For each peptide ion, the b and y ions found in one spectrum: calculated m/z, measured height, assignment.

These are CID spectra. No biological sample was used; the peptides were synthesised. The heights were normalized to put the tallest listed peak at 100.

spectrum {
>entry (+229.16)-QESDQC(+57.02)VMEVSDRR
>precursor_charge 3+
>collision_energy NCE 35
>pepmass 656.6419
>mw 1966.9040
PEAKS
267.143(2.0) <y4(2+)>
316.677(17.0) <y5(2+)>
331.220(25.0) <y2>
358.229(9.0) <b1>
381.199(2.0) <y6(2+)>
446.719(7.0) <y7(2+)>
487.271(20.0) <b2>
496.253(5.0) <y8(2+)>
533.279(4.0) <y4>
574.303(9.0) <b3>
576.268(5.0) <y9(2+)>
632.347(31.0) <y5>
640.298(89.0) <y10(2+)>
689.330(100.0) <b4>
697.811(3.0) <y11(2+)>
741.327(25.0) <y12(2+)>
761.390(5.0) <y6>
805.849(8.0) <y13(2+)>
817.389(18.0) <b5>
892.431(5.0) <y7>
897.403(29.0) <b13(2+)>
977.420(15.0) <b6>
1076.488(16.0) <b7>
1207.528(5.0) <b8>
1279.588(1.0) <y10>
1336.571(8.0) <b9>
1435.640(3.0) <b10>
1637.698(60.0) <b12>
}

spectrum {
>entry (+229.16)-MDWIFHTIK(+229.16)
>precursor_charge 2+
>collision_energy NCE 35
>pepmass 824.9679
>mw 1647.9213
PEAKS
361.211(11.0) <b1>
376.276(44.0) <y1>
476.238(100.0) <b2>
489.360(27.0) <y2>
530.268(2.0) <b6(2+)>
580.792(4.0) <b7(2+)>
587.353(3.0) <y7(2+)>
590.407(48.0) <y3>
637.334(1.0) <b8(2+)>
644.866(5.0) <y8(2+)>
662.317(44.0) <b3>
727.466(49.0) <y4>
775.401(57.0) <b4>
874.535(60.0) <y5>
922.469(44.0) <b5>
987.619(25.0) <y6>
1059.528(27.0) <b6>
1160.576(15.0) <b7>
1173.698(71.0) <y7>
1273.660(11.0) <b8>
1288.725(12.0) <y8>
}

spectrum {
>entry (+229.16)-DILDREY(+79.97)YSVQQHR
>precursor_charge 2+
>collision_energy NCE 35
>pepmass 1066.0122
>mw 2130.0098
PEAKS
312.178(2.0) <y2>
345.197(18.0) <b1>
440.236(4.0) <y3>
458.281(10.0) <b2>
568.295(12.0) <y4>
571.365(8.0) <b3>
645.269(2.0) <y9(2+)>
667.363(7.0) <y5>
686.392(93.0) <b4>
689.318(37.0) <b8(2+)>
723.320(23.0) <y10(2+)>
732.834(3.0) <b9(2+)>
754.395(13.0) <y6>
780.833(4.0) <y11(2+)>
782.368(5.0) <b10(2+)>
837.375(4.0) <y12(2+)>
842.493(7.0) <b5>
846.398(21.0) <b11(2+)>
893.917(100.0) <y13(2+)>
910.427(11.0) <b12(2+)>
917.459(15.0) <y7>
971.536(100.0) <b6>
978.956(25.0) <b13(2+)>
1160.488(11.0) <y8>
1214.566(4.0) <b7>
1289.531(5.0) <y9>
1377.629(3.0) <b8>
1445.632(49.0) <y10>
1560.659(2.0) <y11>
1563.729(3.0) <b10>
1673.743(2.0) <y12>
1691.788(5.0) <b11>
1786.827(8.0) <y13>
1819.847(5.0) <b12>
1956.905(11.0) <b13>
}

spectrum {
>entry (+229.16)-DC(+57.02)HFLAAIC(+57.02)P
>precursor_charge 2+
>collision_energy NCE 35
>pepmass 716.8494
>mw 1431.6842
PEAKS
276.101(10.0) <y2>
345.197(5.0) <b1>
389.185(2.0) <y3>
451.723(3.0) <b5(2+)>
460.222(1.0) <y4>
487.242(11.0) <b6(2+)>
522.760(39.0) <b7(2+)>
579.302(30.0) <b8(2+)>
642.287(4.0) <b3>
644.344(5.0) <y6>
659.318(100.0) <b9(2+)>
789.355(4.0) <b4>
791.412(2.0) <y7>
902.439(8.0) <b5>
973.476(8.0) <b6>
1044.513(6.0) <b7>
1088.502(1.0) <y9>
1157.598(29.0) <b8>
}

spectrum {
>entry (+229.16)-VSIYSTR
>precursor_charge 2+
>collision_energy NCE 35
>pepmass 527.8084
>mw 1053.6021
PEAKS
175.119(21.0) <y1>
276.167(5.0) <y2>
329.239(31.0) <b1>
363.199(4.0) <y3>
416.271(38.0) <b2>
529.355(12.0) <b3>
639.346(13.0) <y5>
692.418(80.0) <b4>
726.378(100.0) <y6>
779.450(51.0) <b5>
880.498(28.0) <b6>
}